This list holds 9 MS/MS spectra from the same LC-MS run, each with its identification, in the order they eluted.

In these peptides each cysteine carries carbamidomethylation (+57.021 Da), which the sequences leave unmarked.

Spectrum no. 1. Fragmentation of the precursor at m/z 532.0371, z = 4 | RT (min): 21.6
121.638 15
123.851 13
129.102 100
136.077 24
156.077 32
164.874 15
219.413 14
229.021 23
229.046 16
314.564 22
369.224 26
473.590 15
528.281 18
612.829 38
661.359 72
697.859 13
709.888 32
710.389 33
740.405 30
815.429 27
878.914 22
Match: KEGKYTPPPHHIGKGEPRP
Confidence: 90%
Chemical formula: C96H149N29O26; Calculated monoisotopic mass: 2124.1229 Da; Mass error: -1.7 ppm; Precursor neutral mass: 2124.119 Da
Peak identities:
121.638 15 unassigned
123.851 13 unassigned
129.102 100 unassigned
136.077 24 Imm-Y
156.077 32 unassigned
164.874 15 unassigned
219.413 14 unassigned
229.021 23 unassigned
229.046 16 unassigned
314.564 22 unassigned
369.224 26 y(3)
473.590 15 y(13)+++
528.281 18 unassigned
612.829 38 y(11)++
661.359 72 y(12)++
697.859 13 unassigned
709.888 32 y(13)++
710.389 33 y(13)++ isotope
740.405 30 y(7)
815.429 27 unassigned
878.914 22 unassigned

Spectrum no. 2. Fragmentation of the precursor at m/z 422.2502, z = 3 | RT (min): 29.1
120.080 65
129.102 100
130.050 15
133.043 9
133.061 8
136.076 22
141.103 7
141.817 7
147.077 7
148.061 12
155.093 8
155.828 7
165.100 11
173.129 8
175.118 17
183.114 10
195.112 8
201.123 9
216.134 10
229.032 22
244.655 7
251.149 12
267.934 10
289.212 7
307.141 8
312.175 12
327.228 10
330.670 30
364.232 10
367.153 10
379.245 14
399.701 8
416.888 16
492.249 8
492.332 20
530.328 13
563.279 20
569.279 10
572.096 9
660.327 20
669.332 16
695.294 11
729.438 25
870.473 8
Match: KLHLLPGASKSN
Confidence: 90%
Chemical formula: C56H97N17O16; Calculated monoisotopic mass: 1263.7299 Da; Mass error: -0.9 ppm; Precursor neutral mass: 1263.729 Da
Peak identities:
120.080 65 unassigned
129.102 100 unassigned
130.050 15 unassigned
133.043 9 unassigned
133.061 8 y(1)
136.076 22 unassigned
141.103 7 unassigned
141.817 7 unassigned
147.077 7 unassigned
148.061 12 unassigned
155.093 8 unassigned
155.828 7 unassigned
165.100 11 unassigned
173.129 8 unassigned
175.118 17 unassigned
183.114 10 unassigned
195.112 8 unassigned
201.123 9 unassigned
216.134 10 unassigned
229.032 22 unassigned
244.655 7 unassigned
251.149 12 unassigned
267.934 10 unassigned
289.212 7 unassigned
307.141 8 unassigned
312.175 12 unassigned
327.228 10 unassigned
330.670 30 y(7)++
364.232 10 unassigned
367.153 10 unassigned
379.245 14 b(3)
399.701 8 unassigned
416.888 16 unassigned
492.249 8 unassigned
492.332 20 b(4)
530.328 13 unassigned
563.279 20 y(6)
569.279 10 unassigned
572.096 9 unassigned
660.327 20 y(7)
669.332 16 unassigned
695.294 11 unassigned
729.438 25 unassigned
870.473 8 unassigned

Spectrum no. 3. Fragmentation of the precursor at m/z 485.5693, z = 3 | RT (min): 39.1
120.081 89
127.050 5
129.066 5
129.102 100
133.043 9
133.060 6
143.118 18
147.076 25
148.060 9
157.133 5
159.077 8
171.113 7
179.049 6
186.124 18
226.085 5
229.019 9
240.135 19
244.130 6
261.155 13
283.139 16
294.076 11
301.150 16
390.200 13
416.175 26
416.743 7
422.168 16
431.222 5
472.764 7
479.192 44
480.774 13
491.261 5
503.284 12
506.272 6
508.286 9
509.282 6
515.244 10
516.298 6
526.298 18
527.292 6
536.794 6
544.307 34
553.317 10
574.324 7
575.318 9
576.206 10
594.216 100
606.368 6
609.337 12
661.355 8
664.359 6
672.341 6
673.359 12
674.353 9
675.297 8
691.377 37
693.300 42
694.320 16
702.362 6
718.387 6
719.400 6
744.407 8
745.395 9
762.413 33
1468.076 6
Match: KNLSTFAVDGKDC
Confidence: 99%
Chemical formula: C61H99N17O22S; Calculated monoisotopic mass: 1453.6871 Da; Mass error: -0.7 ppm; Precursor neutral mass: 1453.686 Da
Peak identities:
120.081 89 Imm-F
127.050 5 unassigned
129.066 5 unassigned
129.102 100 unassigned
133.043 9 Imm-C(cam)
133.060 6 unassigned
143.118 18 int(AV-CO)
147.076 25 unassigned
148.060 9 unassigned
157.133 5 unassigned
159.077 8 unassigned
171.113 7 int(AV)
179.049 6 y(1)
186.124 18 int(GK)
226.085 5 unassigned
229.019 9 unassigned
240.135 19 unassigned
244.130 6 int(KD)
261.155 13 unassigned
283.139 16 unassigned
294.076 11 y(2)
301.150 16 int(DGK)
390.200 13 unassigned
416.175 26 int(DGKD)
416.743 7 unassigned
422.168 16 y(3)
431.222 5 unassigned
472.764 7 unassigned
479.192 44 y(4)
480.774 13 unassigned
491.261 5 unassigned
503.284 12 unassigned
506.272 6 unassigned
508.286 9 unassigned
509.282 6 unassigned
515.244 10 unassigned
516.298 6 unassigned
526.298 18 b(5)-H2O
527.292 6 unassigned
536.794 6 unassigned
544.307 34 b(5)
553.317 10 unassigned
574.324 7 unassigned
575.318 9 unassigned
576.206 10 y(5)-H2O
594.216 100 y(5)
606.368 6 unassigned
609.337 12 unassigned
661.355 8 unassigned
664.359 6 unassigned
672.341 6 unassigned
673.359 12 b(6)-H2O
674.353 9 b(6)-NH3
675.297 8 unassigned
691.377 37 b(6)
693.300 42 unassigned
694.320 16 unassigned
702.362 6 unassigned
718.387 6 unassigned
719.400 6 unassigned
744.407 8 b(7)-H2O
745.395 9 b(7)-NH3
762.413 33 b(7)
1468.076 6 unassigned

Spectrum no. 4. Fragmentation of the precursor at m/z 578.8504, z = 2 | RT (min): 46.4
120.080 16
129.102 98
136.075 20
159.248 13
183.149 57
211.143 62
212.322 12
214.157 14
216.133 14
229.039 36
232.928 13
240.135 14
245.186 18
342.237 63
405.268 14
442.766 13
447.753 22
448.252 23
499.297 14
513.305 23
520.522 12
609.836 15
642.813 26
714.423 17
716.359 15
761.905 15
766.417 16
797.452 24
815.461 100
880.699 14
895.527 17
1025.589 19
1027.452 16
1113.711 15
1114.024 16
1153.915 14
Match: KSKEQLTPLI
Confidence: 95%
Chemical formula: C52H93N13O16; Calculated monoisotopic mass: 1155.6863 Da; Mass error: -0.1 ppm; Precursor neutral mass: 1155.686 Da
Peak identities:
120.080 16 unassigned
129.102 98 unassigned
136.075 20 unassigned
159.248 13 unassigned
183.149 57 unassigned
211.143 62 unassigned
212.322 12 unassigned
214.157 14 unassigned
216.133 14 b(2)
229.039 36 unassigned
232.928 13 unassigned
240.135 14 unassigned
245.186 18 y(2)
342.237 63 y(3)
405.268 14 unassigned
442.766 13 unassigned
447.753 22 b(8)-H2O++
448.252 23 b(8)-NH3++
499.297 14 unassigned
513.305 23 b(9)++
520.522 12 unassigned
609.836 15 unassigned
642.813 26 unassigned
714.423 17 b(6)
716.359 15 unassigned
761.905 15 unassigned
766.417 16 unassigned
797.452 24 b(7)-H2O
815.461 100 b(7)
880.699 14 unassigned
895.527 17 unassigned
1025.589 19 b(9)
1027.452 16 unassigned
1113.711 15 unassigned
1114.024 16 unassigned
1153.915 14 unassigned

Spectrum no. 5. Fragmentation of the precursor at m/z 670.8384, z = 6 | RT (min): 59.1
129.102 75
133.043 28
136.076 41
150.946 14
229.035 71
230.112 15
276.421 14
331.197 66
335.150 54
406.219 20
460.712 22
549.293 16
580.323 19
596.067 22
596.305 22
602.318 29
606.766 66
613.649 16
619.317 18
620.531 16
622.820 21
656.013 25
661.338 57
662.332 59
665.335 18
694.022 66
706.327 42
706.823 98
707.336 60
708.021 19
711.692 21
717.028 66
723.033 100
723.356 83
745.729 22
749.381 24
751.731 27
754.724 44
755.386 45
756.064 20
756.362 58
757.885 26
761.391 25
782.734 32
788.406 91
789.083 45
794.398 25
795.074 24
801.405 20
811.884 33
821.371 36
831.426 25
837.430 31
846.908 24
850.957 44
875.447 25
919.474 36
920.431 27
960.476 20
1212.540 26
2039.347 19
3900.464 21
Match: KRATTEDRNTALETLHQNSITQVSIYEVDKQDCR
Confidence: 90%
Chemical formula: C166H275N53O61S; Calculated monoisotopic mass: 4018.9767 Da; Mass error: +2.5 ppm; Precursor neutral mass: 4018.987 Da
Peak identities:
129.102 75 unassigned
133.043 28 Imm-C(cam)
136.076 41 Imm-Y
150.946 14 unassigned
229.035 71 unassigned
230.112 15 unassigned
276.421 14 unassigned
331.197 66 unassigned
335.150 54 y(2)
406.219 20 unassigned
460.712 22 y(7)++
549.293 16 unassigned
580.323 19 unassigned
596.067 22 unassigned
596.305 22 unassigned
602.318 29 unassigned
606.766 66 y(9)++
613.649 16 unassigned
619.317 18 unassigned
620.531 16 unassigned
622.820 21 b(11)++
656.013 25 b(17)+++
661.338 57 unassigned
662.332 59 unassigned
665.335 18 unassigned
694.022 66 b(18)+++
706.327 42 y(5)
706.823 98 y(11)++
707.336 60 unassigned
708.021 19 unassigned
711.692 21 unassigned
717.028 66 unassigned
723.033 100 b(19)+++
723.356 83 unassigned
745.729 22 unassigned
749.381 24 unassigned
751.731 27 unassigned
754.724 44 unassigned
755.386 45 unassigned
756.064 20 unassigned
756.362 58 y(12)++
757.885 26 unassigned
761.391 25 unassigned
782.734 32 unassigned
788.406 91 unassigned
789.083 45 unassigned
794.398 25 b(14)++
795.074 24 unassigned
801.405 20 unassigned
811.884 33 y(13)-NH3++
821.371 36 y(6)
831.426 25 unassigned
837.430 31 unassigned
846.908 24 unassigned
850.957 44 b(15)++
875.447 25 unassigned
919.474 36 b(16)++
920.431 27 y(7)
960.476 20 unassigned
1212.540 26 y(9)
2039.347 19 unassigned
3900.464 21 unassigned

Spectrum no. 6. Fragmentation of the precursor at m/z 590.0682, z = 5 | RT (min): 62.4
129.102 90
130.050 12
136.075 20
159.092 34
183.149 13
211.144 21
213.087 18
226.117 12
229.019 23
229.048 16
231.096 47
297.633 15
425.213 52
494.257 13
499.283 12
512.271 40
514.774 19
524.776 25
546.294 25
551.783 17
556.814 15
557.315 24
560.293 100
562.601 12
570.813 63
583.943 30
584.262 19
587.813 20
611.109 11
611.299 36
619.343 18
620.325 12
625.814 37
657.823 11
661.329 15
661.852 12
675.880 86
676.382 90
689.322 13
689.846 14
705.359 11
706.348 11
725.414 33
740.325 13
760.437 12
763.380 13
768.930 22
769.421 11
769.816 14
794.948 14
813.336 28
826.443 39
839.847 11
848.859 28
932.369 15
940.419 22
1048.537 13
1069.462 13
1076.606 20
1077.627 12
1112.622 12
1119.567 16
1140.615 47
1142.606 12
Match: KEIRTQYEAMASSNMHEAEEWYRS
Confidence: 90%
Chemical formula: C125H188N36O43S2; Calculated monoisotopic mass: 2945.3072 Da; Mass error: -0.9 ppm; Precursor neutral mass: 2945.305 Da
Peak identities:
129.102 90 unassigned
130.050 12 unassigned
136.075 20 Imm-Y
159.092 34 Imm-W
183.149 13 unassigned
211.144 21 unassigned
213.087 18 unassigned
226.117 12 unassigned
229.019 23 unassigned
229.048 16 unassigned
231.096 47 unassigned
297.633 15 y(4)-NH3++
425.213 52 y(3)
494.257 13 unassigned
499.283 12 unassigned
512.271 40 unassigned
514.774 19 unassigned
524.776 25 b(8)++
546.294 25 unassigned
551.783 17 b(9)-NH3++
556.814 15 unassigned
557.315 24 unassigned
560.293 100 b(9)++
562.601 12 unassigned
570.813 63 unassigned
583.943 30 unassigned
584.262 19 unassigned
587.813 20 unassigned
611.109 11 unassigned
611.299 36 y(4)
619.343 18 unassigned
620.325 12 unassigned
625.814 37 b(10)++
657.823 11 unassigned
661.329 15 b(11)++
661.852 12 unassigned
675.880 86 unassigned
676.382 90 unassigned
689.322 13 unassigned
689.846 14 unassigned
705.359 11 unassigned
706.348 11 unassigned
725.414 33 unassigned
740.325 13 y(5)
760.437 12 unassigned
763.380 13 unassigned
768.930 22 unassigned
769.421 11 unassigned
769.816 14 y(12)++
794.948 14 unassigned
813.336 28 y(13)++
826.443 39 unassigned
839.847 11 y(14)-H2O++
848.859 28 y(14)++
932.369 15 unassigned
940.419 22 y(7)
1048.537 13 b(8)
1069.462 13 y(8)
1076.606 20 unassigned
1077.627 12 unassigned
1112.622 12 unassigned
1119.567 16 b(9)
1140.615 47 unassigned
1142.606 12 unassigned

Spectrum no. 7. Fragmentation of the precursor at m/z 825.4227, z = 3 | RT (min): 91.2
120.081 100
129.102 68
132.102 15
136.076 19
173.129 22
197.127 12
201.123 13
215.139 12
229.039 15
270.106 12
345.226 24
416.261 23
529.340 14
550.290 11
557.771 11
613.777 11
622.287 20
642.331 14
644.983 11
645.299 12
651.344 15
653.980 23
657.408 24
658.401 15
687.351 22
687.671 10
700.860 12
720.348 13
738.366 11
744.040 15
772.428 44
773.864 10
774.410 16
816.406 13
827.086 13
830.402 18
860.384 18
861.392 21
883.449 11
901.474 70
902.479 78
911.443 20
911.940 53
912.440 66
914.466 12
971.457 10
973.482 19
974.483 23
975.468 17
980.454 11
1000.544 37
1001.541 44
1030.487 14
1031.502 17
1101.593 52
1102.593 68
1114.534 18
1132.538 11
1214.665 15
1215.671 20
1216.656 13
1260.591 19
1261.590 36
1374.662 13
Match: KWNTDNTLGTEITVEDQLARGL
Confidence: 99%
Chemical formula: C106H172N30O38; Calculated monoisotopic mass: 2473.2449 Da; Mass error: +0.6 ppm; Precursor neutral mass: 2473.246 Da
Peak identities:
120.081 100 unassigned
129.102 68 unassigned
132.102 15 y(1)
136.076 19 unassigned
173.129 22 unassigned
197.127 12 unassigned
201.123 13 unassigned
215.139 12 unassigned
229.039 15 unassigned
270.106 12 unassigned
345.226 24 y(3)
416.261 23 y(4)
529.340 14 y(5)
550.290 11 unassigned
557.771 11 b(10)-NH3++
613.777 11 unassigned
622.287 20 b(11)-NH3++
642.331 14 unassigned
644.983 11 unassigned
645.299 12 b(5)
651.344 15 unassigned
653.980 23 unassigned
657.408 24 y(6)
658.401 15 unassigned
687.351 22 b(12)++
687.671 10 unassigned
700.860 12 unassigned
720.348 13 unassigned
738.366 11 unassigned
744.040 15 unassigned
772.428 44 y(7)
773.864 10 unassigned
774.410 16 unassigned
816.406 13 unassigned
827.086 13 unassigned
830.402 18 unassigned
860.384 18 b(7)
861.392 21 unassigned
883.449 11 y(8)-H2O
901.474 70 y(8)
902.479 78 y(8) isotope
911.443 20 unassigned
911.940 53 unassigned
912.440 66 unassigned
914.466 12 unassigned
971.457 10 unassigned
973.482 19 b(8)
974.483 23 unassigned
975.468 17 unassigned
980.454 11 unassigned
1000.544 37 y(9)
1001.541 44 y(9) isotope
1030.487 14 b(9)
1031.502 17 unassigned
1101.593 52 y(10)
1102.593 68 y(10) isotope
1114.534 18 b(10)-NH3
1132.538 11 unassigned
1214.665 15 y(11)
1215.671 20 y(11) isotope
1216.656 13 unassigned
1260.591 19 b(11)
1261.590 36 unassigned
1374.662 13 unassigned

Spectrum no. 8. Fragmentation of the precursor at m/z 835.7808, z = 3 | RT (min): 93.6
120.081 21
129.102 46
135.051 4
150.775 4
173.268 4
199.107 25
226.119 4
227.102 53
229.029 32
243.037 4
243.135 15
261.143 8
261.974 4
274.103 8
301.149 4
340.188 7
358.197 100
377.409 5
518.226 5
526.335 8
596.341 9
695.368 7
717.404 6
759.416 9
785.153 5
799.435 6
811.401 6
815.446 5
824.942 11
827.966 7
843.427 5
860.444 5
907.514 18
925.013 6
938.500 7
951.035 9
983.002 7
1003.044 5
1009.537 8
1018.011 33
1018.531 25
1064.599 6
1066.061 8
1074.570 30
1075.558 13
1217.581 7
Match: KNLGIGKVSSFEEKMISDAIPEL
Confidence: 90%
Chemical formula: C111H185N27O36S; Calculated monoisotopic mass: 2504.3196 Da; Mass error: +0.4 ppm; Precursor neutral mass: 2504.321 Da
Peak identities:
120.081 21 Imm-F
129.102 46 unassigned
135.051 4 unassigned
150.775 4 unassigned
173.268 4 unassigned
199.107 25 int(PE-CO)
226.119 4 b(2)-NH3
227.102 53 int(PE)
229.029 32 unassigned
243.037 4 unassigned
243.135 15 y(2)-H2O
261.143 8 y(2)
261.974 4 unassigned
274.103 8 int(SDA)
301.149 4 unassigned
340.188 7 y(3)-H2O
358.197 100 y(3)
377.409 5 unassigned
518.226 5 int(EEKM)
526.335 8 b(5)
596.341 9 unassigned
695.368 7 b(13)++
717.404 6 unassigned
759.416 9 b(14)++
785.153 5 unassigned
799.435 6 unassigned
811.401 6 unassigned
815.446 5 unassigned
824.942 11 b(15)++
827.966 7 unassigned
843.427 5 unassigned
860.444 5 unassigned
907.514 18 unassigned
925.013 6 b(17)++
938.500 7 unassigned
951.035 9 unassigned
983.002 7 unassigned
1003.044 5 unassigned
1009.537 8 unassigned
1018.011 33 b(19)++
1018.531 25 unassigned
1064.599 6 unassigned
1066.061 8 b(20)-NH3++
1074.570 30 b(20)++
1075.558 13 y(20)++
1217.581 7 unassigned

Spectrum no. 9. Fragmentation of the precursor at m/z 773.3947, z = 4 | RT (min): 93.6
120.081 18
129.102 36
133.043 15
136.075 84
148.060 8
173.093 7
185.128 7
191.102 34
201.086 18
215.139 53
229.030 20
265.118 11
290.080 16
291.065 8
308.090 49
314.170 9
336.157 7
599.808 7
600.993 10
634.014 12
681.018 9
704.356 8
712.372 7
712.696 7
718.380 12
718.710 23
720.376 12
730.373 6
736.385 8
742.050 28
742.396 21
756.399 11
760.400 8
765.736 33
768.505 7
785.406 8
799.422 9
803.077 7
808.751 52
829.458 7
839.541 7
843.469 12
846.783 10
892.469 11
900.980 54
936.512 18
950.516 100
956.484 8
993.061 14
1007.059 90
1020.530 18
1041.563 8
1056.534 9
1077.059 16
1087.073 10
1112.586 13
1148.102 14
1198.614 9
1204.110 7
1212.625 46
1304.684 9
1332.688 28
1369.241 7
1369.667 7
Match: KEELERQAVDQIKSQEQLAAELAEYTA
Confidence: 90%
Chemical formula: C132H216N36O49; Calculated monoisotopic mass: 3089.5517 Da; Mass error: -0.6 ppm; Precursor neutral mass: 3089.550 Da
Peak identities:
120.081 18 unassigned
129.102 36 unassigned
133.043 15 unassigned
136.075 84 Imm-Y
148.060 8 unassigned
173.093 7 y(2)-H2O
185.128 7 unassigned
191.102 34 y(2)
201.086 18 unassigned
215.139 53 unassigned
229.030 20 unassigned
265.118 11 unassigned
290.080 16 unassigned
291.065 8 unassigned
308.090 49 unassigned
314.170 9 int(AEL)
336.157 7 y(3)-H2O
599.808 7 b(10)++
600.993 10 unassigned
634.014 12 unassigned
681.018 9 unassigned
704.356 8 unassigned
712.372 7 unassigned
712.696 7 unassigned
718.380 12 b(18)+++
718.710 23 b(18)+++ isotope
720.376 12 b(12)++
730.373 6 unassigned
736.385 8 unassigned
742.050 28 b(19)+++
742.396 21 unassigned
756.399 11 unassigned
760.400 8 unassigned
765.736 33 b(20)+++
768.505 7 unassigned
785.406 8 b(6)
799.422 9 unassigned
803.077 7 unassigned
808.751 52 b(21)+++
829.458 7 unassigned
839.541 7 unassigned
843.469 12 unassigned
846.783 10 unassigned
892.469 11 unassigned
900.980 54 unassigned
936.512 18 unassigned
950.516 100 unassigned
956.484 8 b(16)++
993.061 14 unassigned
1007.059 90 unassigned
1020.530 18 b(17)++
1041.563 8 unassigned
1056.534 9 unassigned
1077.059 16 b(18)++
1087.073 10 unassigned
1112.586 13 b(19)++
1148.102 14 b(20)++
1198.614 9 b(10)
1204.110 7 b(21)-NH3++
1212.625 46 b(21)++
1304.684 9 b(23)++
1332.688 28 unassigned
1369.241 7 unassigned
1369.667 7 unassigned

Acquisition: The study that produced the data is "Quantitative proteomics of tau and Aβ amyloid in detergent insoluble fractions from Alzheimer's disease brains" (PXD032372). Sample origin: Homo sapiens. Protein cleavage by Lys-N. Which instrument and fragmentation? Orbitrap Eclipse and HCD.